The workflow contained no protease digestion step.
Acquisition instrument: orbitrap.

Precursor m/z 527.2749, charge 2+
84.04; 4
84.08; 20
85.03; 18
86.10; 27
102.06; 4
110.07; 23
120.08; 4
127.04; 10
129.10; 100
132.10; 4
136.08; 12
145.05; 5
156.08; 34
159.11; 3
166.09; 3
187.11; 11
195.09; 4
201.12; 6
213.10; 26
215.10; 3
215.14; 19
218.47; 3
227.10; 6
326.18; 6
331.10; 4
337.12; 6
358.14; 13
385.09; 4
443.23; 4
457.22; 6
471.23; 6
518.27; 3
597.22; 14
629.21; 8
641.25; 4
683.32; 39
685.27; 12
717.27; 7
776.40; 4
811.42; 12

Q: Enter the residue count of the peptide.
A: Peptide length = 9 residues.

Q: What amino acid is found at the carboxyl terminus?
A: H, that is, histidine.

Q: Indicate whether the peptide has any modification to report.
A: No modification to report.

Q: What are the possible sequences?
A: EIKPEMIGH (confidence 0.99)

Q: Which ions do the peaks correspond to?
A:
- E-H2O immonium, 84.04
- K-NH3 immonium, 84.08
- L/I immonium, 86.10
- a1, 102.06
- H immonium, 110.07
- y1, 156.08
- y2-H2O, 195.09
- y2, 213.10
- a2, 215.14
- y3, 326.18
- PEM internal, 358.14
- y4, 457.22
- PEMI internal, 471.23
- prec-H2O++, 518.27
- y6, 683.32
- y7, 811.42

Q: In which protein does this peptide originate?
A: Small ribosomal subunit protein uS19 (RPS15, P62841), residues 106 to 114.